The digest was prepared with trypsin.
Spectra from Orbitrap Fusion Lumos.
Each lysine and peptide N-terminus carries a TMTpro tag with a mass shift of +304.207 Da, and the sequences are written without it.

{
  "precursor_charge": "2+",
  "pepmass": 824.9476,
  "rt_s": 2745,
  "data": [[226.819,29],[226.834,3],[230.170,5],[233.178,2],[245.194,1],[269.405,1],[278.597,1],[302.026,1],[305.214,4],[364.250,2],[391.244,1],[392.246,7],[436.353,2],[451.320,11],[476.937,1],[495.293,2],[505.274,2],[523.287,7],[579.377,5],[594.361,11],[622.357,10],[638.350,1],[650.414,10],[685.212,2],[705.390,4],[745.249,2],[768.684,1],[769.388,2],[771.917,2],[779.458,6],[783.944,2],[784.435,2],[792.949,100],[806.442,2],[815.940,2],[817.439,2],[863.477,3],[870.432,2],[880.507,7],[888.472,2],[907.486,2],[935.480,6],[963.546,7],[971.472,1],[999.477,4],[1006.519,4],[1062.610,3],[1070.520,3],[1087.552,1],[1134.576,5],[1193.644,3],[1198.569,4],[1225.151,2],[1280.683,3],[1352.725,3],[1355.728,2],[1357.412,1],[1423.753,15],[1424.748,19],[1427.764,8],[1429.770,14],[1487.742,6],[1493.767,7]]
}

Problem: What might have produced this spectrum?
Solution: SMVM[+15.9949]TEAQK
Confidence: 0.99
Alternative assignments: none found

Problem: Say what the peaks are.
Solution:
451.32  y1
579.38  y2
650.41  y3
779.46  y4
880.51  y5
392.25  b1
523.29  b2
622.36  b3
769.39  b4
870.43  b5
999.48  b6
1070.52  b7
1198.57  b8
863.48  y5-NH3
963.55  y6-CH4SO
1062.61  y7-CH4SO
1193.64  y8-CH4SO
505.27  b2-H2O
705.39  b4-CH4SO
806.44  b5-CH4SO
935.48  b6-CH4SO
1006.52  b7-CH4SO
1134.58  b8-CH4SO
364.25  a1
495.29  a2
594.36  a3
792.95  precursor-CH4SO++
815.94  precursor-H2O++
305.21  tag ion

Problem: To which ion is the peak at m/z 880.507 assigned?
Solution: You are looking at y5 at m/z 880.507, which corresponds to the last 5 residues (TEAQK), charge 1+.

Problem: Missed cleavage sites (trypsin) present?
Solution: Missed cleavages: none.